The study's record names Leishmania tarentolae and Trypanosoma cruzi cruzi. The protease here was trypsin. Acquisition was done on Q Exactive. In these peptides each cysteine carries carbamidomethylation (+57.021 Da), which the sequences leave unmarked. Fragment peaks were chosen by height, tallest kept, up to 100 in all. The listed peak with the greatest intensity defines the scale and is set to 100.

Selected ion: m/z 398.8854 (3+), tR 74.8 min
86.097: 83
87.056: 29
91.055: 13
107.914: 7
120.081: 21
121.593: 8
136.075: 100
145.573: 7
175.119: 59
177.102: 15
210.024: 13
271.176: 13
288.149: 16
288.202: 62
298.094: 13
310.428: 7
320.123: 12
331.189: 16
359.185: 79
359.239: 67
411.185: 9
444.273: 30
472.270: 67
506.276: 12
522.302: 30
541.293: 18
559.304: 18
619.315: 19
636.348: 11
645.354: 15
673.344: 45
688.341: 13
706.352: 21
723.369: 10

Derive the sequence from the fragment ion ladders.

The precursor sits at m/z 398.8854 with charge 3+, so the neutral mass is 1193.634 Da.

The y-ion series, read from the C-terminus, with a start of 19.018 (water plus a proton):
y1 175.119: +156.101 = R
y2 288.202: +113.083 = L/I
y3 359.239: +71.037 = A
y4 522.302: +163.063 = Y
y5 636.348: +114.046 = N
y6 723.369: +87.021 = S
Last y ion to MH+: 471.27 = a gap (residues unknown)

Series: b; read from: N-terminus; start: a proton (1.007):
b2 288.149: +287.142 = possibly M + R, or T + W
b3 359.185: +71.036 = A
b4 472.270: +113.085 = L/I
b5 559.304: +87.034 = S
b6 673.344: +114.040 = N

Sequence with mass gaps: (287.142 Da)ALSNYALR. L stands for leucine or isoleucine, which have the same mass.

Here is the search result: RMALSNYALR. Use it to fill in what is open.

287.142: RM, 287.142 by calculation
Calculated mass 1193.634 Da; observed 1193.634 Da.

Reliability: confident
Marked peaks:
| m/z | ion |
|---|---|
| 136.075 | Y immonium |
| 86.097 | L/I immonium |
| 359.185 | b3 |
| 359.239 | y3 |
| 472.270 | b4 |
| 288.202 | y2 |
| 175.119 | y1 |
| 673.344 | b6 |
| 522.302 | y4 |
| 444.273 | a4 |
| 87.056 | N immonium |
| 706.352 | y6-NH3 |
| 619.315 | y5-NH3 |
| 559.304 | b5 |
| 541.293 | b5-H2O |
| 288.149 | b2 |
| 331.189 | a3 |
| 645.354 | a6 |
| 271.176 | y2-NH3 |
| 636.348 | y5 |
| 723.369 | y6 |